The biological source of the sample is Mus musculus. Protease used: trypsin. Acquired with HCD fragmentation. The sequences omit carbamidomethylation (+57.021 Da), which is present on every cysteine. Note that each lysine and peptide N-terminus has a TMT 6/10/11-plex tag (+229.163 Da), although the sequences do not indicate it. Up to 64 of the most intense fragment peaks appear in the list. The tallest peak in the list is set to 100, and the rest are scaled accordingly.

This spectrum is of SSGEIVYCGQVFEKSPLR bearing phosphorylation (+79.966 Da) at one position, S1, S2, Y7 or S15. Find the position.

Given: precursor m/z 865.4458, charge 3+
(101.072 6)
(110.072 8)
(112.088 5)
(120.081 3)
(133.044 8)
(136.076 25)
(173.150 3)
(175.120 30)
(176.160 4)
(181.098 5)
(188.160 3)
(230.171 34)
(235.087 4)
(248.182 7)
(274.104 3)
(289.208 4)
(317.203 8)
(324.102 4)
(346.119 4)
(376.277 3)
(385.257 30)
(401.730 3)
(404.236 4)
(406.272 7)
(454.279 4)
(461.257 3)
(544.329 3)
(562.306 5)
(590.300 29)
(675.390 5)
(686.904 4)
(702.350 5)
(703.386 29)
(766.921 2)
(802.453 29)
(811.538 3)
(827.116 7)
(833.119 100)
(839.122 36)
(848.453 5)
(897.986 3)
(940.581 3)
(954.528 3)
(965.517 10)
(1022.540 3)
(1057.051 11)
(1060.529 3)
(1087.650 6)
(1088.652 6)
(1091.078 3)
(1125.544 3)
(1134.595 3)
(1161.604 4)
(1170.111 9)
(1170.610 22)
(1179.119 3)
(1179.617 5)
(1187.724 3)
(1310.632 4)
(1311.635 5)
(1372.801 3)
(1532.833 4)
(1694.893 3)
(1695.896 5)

Evidence: b7 at 965.517, b8 at 1125.544 and b10 at 1310.632. Fits S15. Does not fit Y7. b4 at 590.300, b5 at 703.386 and b6 at 802.453 can be explained by S15 but not by S2. b4 at 590.300, b5 at 703.386 and b6 at 802.453 can be matched with the modification on S15, but not with it on S1. The site is S15, and the peptide is written SSGEIVYCGQVFEKS(ph)PLR.

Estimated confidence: 99%
Assignments: tag ion = 230.17, y3 = 385.26, y1 = 175.12, b4 = 590.30, b5 = 703.39, b6 = 802.45, immonium Y = 136.08, b7 = 965.52, immonium C(cam) = 133.04, b1 = 317.20, y5-98^2 = 406.27, y7-98 M+1 = 1088.65, y7-98 = 1087.65, immonium Q = 101.07, a5 = 675.39, immonium R-17 = 112.09, a4 = 562.31, b10 M+1 = 1311.64, y4-98 = 454.28, b10 = 1310.63, int CGQ = 346.12, a1 = 289.21, b2 = 404.24, immonium F = 120.08, y7-98^2 = 544.33, int SGE = 274.10, b3 = 461.26, y5-98 = 811.54, y6-98 = 940.58, y12-98 = 1694.89, b8 = 1125.54